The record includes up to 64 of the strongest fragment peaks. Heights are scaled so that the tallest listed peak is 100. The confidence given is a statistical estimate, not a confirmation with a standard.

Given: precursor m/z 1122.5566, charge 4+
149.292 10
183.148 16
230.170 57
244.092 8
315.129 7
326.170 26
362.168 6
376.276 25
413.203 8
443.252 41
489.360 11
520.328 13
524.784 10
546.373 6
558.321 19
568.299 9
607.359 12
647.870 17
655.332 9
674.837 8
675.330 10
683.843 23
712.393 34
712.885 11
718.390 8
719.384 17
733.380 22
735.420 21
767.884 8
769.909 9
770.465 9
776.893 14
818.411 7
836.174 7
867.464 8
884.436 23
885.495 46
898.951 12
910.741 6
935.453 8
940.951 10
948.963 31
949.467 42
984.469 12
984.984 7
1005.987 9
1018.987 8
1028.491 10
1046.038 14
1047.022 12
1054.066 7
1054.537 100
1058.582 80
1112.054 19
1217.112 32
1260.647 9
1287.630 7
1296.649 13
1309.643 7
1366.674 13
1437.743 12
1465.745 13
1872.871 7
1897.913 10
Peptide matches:
1. [+229.1629]-RGDVLDYSSSGVSTNEASPLDPITEEDEK[+229.1629]SDQSGSK[+229.1629]: almost certain
PTMs: a TMT 6/10/11-plex tag on the N-terminus, a TMT 6/10/11-plex tag on K29 and a TMT 6/10/11-plex tag on K36 | Molecular formula: C179[13C]12H307N46[15N]3O74 | Precursor error: -2.4 ppm | Explained intensity: 77% | Backbone bonds with an ion: 24 of 35 | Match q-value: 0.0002 | Precursor neutral mass: 4486.197 Da | Stretches of unproven order: R1-D3, V4-L5, T14-N15, P19-L20, P22-I23, K29-D31, G34-S35
Fragment annotation: 1054.537 (y15(2+)), 230.170 (whole tag), 885.495 (b6), 949.467 (y13(2+)), 443.252 (b6(2+)), 712.393 (y9(2+)), 1217.112 (y18(2+)), 948.963 (b16(2+)), 326.170 (int PLD), 376.276 (y1), 683.843 (b11(2+)), 884.436 (b15(2+)), 733.380 (b12(2+)), 735.420 (y5), 558.321 (b3), 1112.054 (y16(2+)), 647.870 (y8(2+)), 776.893 (b13(2+)), 1046.038 (y15-17(2+)), 520.328 (y3), 1465.745 (b12), 1366.674 (b11), 607.359 (y4), 1437.743 (a12), 984.469 (b17(2+)), 898.951 (y12(2+)), 940.951 (y13-17(2+)), 1897.913 (y13), 675.330 (b11-17(2+)), 524.784 (b7(2+)), 568.299 (b8(2+)), 655.332 (b10(2+)), 769.909 (y10(2+)), 770.465 (b5), 1260.647 (y19(2+)), 413.203 (int SPLD), 718.390 (y5-17), 674.837 (b11-18(2+)), 1018.987 (b18-18(2+)), 767.884 (b13-18(2+)), 244.092 (int NE), 315.129 (int NEA), 1309.643 (b10), 1287.630 (y20-17(2+)), 818.411 (b14-18(2+))

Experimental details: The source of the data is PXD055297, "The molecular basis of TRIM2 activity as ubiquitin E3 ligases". Organisms in this study: Homo sapiens and Mus musculus. Sample conditions: method: TMT isobaric labelling, high pH reversed-phase fractionation, nanoLC-MS/MS DDA; fraction: fraction 7. The protease here was trypsin. Fragmentation = HCD.